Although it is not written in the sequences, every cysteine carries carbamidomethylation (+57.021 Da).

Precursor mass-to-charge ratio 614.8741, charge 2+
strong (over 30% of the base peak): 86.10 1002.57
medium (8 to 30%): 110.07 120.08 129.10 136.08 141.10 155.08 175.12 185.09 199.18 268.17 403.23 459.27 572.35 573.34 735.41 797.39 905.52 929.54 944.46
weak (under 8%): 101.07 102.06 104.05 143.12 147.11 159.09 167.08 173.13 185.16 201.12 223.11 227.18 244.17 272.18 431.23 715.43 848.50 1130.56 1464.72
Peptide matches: {"IIPGLYLGNIR": "near certain"}
Chemical formula: C58H97N15O14
Monoisotopic mass: 1227.7339 Da
Error: -0.2 ppm
Explained intensity: 62%
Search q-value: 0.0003
Source protein: Dual specificity protein phosphatase 15 (NEMVEDRAFT_v1g124302, A7SN01)
Protein positions: 8-18
Peaks accounted for:
1002.57	y9
86.10	imm(L/I)
199.18	a2
735.41	y6
155.08	int(PG)
136.08	imm(Y)
459.27	y4
905.52	y8
268.17	int(IPG)
572.35	y5
175.12	y1
848.50	y7
431.23	int(PGLY)
227.18	b2

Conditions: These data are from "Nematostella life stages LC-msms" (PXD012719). Biological source: Nematostella vectensis. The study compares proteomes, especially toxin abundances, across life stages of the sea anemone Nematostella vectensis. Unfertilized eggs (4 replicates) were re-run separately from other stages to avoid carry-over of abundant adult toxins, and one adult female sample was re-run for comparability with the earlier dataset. Digest: trypsin. Spectra from Q Exactive. Fragment peaks have been charge-reduced to 1+ wherever their charge could be determined.